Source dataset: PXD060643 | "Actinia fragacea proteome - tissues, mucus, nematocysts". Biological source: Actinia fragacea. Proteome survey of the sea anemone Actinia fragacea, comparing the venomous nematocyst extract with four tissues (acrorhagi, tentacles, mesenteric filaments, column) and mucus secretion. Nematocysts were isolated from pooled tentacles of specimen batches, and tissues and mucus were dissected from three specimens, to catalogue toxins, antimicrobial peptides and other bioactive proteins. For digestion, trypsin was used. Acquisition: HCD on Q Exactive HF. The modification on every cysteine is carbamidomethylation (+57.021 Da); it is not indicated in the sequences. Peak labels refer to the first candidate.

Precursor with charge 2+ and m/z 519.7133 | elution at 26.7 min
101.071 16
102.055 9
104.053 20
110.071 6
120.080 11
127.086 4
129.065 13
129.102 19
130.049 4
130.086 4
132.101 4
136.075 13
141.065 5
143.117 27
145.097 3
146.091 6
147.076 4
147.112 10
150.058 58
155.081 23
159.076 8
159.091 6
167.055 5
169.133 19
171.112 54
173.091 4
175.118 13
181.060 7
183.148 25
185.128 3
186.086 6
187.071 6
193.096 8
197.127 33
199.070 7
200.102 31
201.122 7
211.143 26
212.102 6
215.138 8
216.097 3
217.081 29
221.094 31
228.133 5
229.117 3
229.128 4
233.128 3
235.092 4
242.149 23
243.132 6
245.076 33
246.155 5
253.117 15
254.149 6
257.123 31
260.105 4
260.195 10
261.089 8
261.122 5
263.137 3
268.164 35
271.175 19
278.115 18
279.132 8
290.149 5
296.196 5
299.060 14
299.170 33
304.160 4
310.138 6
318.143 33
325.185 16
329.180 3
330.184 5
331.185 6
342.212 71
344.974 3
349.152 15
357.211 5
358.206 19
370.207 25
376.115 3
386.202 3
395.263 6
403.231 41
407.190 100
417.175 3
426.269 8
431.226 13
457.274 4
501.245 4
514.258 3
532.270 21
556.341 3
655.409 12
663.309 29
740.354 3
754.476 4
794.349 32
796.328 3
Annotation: 102.055 imm E, 104.053 imm M, 175.118 y1, 217.081 a2, 245.076 b2, 304.160 y2, 376.115 b3, 386.202 y3-NH3, 403.231 y3, 514.258 y4-H2O, 532.270 y4, 663.309 y5, 794.349 y6
Peptide: DEMMEVER
Probability: 0.99
Elemental formula: C40H67N11O17S2
Calculated mass: 1037.4158 Da
Precursor error: -3.6 ppm
Intensity explained: 17%
Bonds covered: 6 of 7
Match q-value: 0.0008
Termini: one end was not made by the enzyme